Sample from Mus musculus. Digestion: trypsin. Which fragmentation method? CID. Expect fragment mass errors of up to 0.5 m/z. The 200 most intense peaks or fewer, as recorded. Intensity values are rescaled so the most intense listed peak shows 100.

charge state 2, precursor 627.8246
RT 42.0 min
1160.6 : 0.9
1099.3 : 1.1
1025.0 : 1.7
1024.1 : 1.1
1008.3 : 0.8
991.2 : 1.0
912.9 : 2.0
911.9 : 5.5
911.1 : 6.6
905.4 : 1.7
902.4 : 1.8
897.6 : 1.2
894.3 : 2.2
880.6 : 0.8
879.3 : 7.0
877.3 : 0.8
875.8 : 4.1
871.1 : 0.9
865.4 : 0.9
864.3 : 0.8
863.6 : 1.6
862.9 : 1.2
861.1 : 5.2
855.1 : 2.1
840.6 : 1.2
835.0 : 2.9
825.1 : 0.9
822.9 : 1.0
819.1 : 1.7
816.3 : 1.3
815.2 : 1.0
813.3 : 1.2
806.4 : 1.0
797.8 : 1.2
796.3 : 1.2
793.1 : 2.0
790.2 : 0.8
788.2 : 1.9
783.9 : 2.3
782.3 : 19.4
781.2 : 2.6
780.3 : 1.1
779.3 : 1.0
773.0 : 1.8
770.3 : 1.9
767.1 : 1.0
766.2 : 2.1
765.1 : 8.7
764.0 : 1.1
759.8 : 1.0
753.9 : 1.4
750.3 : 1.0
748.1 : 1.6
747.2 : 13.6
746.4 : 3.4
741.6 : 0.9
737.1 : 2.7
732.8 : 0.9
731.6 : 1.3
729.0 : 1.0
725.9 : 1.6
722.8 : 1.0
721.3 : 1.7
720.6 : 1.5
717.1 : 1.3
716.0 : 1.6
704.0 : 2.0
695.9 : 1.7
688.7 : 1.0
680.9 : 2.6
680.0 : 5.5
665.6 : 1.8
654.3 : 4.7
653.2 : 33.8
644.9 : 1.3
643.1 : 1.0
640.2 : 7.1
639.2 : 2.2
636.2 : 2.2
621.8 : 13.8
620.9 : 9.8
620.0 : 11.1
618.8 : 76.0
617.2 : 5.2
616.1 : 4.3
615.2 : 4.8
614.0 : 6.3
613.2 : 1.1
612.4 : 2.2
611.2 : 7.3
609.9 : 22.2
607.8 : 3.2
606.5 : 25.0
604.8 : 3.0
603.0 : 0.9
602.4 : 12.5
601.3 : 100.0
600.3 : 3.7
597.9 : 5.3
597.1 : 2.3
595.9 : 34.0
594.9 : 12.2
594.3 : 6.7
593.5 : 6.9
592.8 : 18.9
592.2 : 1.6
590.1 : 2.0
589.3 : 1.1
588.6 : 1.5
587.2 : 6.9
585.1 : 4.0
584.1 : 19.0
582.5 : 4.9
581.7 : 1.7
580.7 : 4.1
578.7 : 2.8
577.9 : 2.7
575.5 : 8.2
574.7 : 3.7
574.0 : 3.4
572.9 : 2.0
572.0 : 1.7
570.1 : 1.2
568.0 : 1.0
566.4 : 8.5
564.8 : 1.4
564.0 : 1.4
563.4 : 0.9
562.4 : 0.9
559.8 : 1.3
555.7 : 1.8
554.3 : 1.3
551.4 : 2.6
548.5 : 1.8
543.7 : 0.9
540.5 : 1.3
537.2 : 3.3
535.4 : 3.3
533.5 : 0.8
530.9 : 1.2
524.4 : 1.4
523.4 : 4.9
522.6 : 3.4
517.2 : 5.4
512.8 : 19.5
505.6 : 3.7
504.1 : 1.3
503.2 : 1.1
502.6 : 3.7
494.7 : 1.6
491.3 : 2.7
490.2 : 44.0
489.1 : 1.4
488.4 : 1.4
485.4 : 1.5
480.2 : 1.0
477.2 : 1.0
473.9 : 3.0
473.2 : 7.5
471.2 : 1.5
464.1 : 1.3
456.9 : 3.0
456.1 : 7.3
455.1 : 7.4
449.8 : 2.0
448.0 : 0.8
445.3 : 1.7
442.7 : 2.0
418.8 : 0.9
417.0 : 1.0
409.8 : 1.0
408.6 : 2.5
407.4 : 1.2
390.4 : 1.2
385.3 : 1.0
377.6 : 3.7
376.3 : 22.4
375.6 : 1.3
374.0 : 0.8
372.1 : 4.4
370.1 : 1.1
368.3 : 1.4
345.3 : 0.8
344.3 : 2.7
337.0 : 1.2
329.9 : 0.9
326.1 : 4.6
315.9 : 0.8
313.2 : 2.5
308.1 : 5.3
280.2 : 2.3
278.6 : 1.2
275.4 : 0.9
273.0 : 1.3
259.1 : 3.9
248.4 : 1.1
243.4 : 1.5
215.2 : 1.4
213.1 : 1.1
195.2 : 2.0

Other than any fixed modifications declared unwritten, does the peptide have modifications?
Yes, report a TMT 6/10/11-plex tag on K8.

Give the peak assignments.
y1 376.3 | y2 490.2 | y3 653.2 | y4 782.3 | y6 2+ 512.8 | b3 344.3 | b6 765.1 | b7 879.3 | b3-H2O 326.1 | b4-H2O 455.1 | b5-H2O 584.1 | b6-H2O 747.2 | precursor-H2O 2+ 618.8 | y2 isotope 491.3 | b5-H2O isotope 585.1 | y3 isotope 654.3 | b6-H2O isotope 748.1 | b6 isotope 766.2

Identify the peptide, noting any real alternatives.
ETLEEYNK[TMT6plex], 99%

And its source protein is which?
Homeobox protein cut-like 1 (Cux1, P53564), residues 120 to 127.

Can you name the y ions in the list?
y1, y2, y3, y4 and y6.

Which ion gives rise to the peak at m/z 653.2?
mz=653.2; ion=y3; description=the last 3 residues (YNK), charge 1+

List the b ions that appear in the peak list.
b3, b6 and b7.